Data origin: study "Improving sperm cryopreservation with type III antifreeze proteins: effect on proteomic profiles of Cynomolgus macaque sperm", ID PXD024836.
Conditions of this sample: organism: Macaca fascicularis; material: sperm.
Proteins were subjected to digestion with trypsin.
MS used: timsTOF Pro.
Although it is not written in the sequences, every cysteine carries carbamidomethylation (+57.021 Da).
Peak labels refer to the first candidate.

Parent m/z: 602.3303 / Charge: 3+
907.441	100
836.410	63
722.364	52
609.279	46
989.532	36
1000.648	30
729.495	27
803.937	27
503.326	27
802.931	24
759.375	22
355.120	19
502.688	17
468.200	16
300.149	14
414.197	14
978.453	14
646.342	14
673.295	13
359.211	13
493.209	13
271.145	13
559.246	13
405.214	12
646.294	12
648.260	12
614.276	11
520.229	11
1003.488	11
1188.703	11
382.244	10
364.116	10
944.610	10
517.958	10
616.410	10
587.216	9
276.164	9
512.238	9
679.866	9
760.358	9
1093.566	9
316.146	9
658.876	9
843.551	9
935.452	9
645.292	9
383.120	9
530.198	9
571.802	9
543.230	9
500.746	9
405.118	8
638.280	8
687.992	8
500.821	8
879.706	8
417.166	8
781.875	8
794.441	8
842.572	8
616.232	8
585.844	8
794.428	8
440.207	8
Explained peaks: 1000.648 y9 | 729.495 y6 | 503.326 y4 | 802.931 y17++ | 1188.703 y11 | 616.410 y5 | 512.238 b7-H2O | 500.821 y9++ | 842.572 y7 | 585.844 y11-H2O++ | 794.428 y17-NH3++
Putative peptide: SLGGGTGSGMGTLLISKIR (0.45); SLGGGTGSGMGTLLLSKIR (0.45)
The sequence fits with Ile and with Leu.
Neutral mass: 1803.969 Da